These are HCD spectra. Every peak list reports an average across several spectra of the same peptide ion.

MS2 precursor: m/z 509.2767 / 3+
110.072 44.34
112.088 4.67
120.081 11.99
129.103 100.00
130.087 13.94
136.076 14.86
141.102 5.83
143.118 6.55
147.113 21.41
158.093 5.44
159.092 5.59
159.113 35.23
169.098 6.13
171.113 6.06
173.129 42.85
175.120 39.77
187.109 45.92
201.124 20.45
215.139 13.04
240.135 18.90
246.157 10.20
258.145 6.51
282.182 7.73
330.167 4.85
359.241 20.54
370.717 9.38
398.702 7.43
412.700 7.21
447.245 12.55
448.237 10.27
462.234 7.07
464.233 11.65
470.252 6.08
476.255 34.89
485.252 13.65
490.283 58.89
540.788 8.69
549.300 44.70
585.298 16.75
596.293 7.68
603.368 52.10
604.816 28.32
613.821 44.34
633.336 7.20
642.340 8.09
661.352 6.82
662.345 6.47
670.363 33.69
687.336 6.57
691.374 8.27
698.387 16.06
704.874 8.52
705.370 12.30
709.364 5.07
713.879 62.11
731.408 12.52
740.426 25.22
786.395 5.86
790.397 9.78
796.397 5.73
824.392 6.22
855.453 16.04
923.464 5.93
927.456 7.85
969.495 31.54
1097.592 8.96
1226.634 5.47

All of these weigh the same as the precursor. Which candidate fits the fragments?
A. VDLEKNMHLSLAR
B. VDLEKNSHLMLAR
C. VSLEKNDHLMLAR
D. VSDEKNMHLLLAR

Candidate C, VSLEKNDHLMLAR.

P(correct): 0.99
Interpreted peaks: imm. H (110.072), imm. R-NH3 (112.088), y1-NH3 (158.093), a2 (159.113), b2-H2O (169.098), SL-CO internal (173.129), y1 (175.120), b2 (187.109), SL internal (201.124), EK-H2O internal (240.135), y2 (246.157), EK internal (258.145), b3-H2O (282.182), SLE internal (330.167), y3 (359.241), y6²⁺ (370.717), y11³⁺ (447.245), b8²⁺ (462.234), y12³⁺ (476.255), y8²⁺ (485.252), y4 (490.283), y9-NH3²⁺ (540.788), y9²⁺ (549.300), y5 (603.368), y10-H2O²⁺ (604.816), y10²⁺ (613.821), y11-H2O²⁺ (661.352), y11²⁺ (670.363), y12-H2O²⁺ (704.874), y12-NH3²⁺ (705.370), y12²⁺ (713.879), y6 (740.426), b7 (786.395), y7 (855.453), b8 (923.464), y8 (969.495), y9 (1097.592), y10 (1226.634)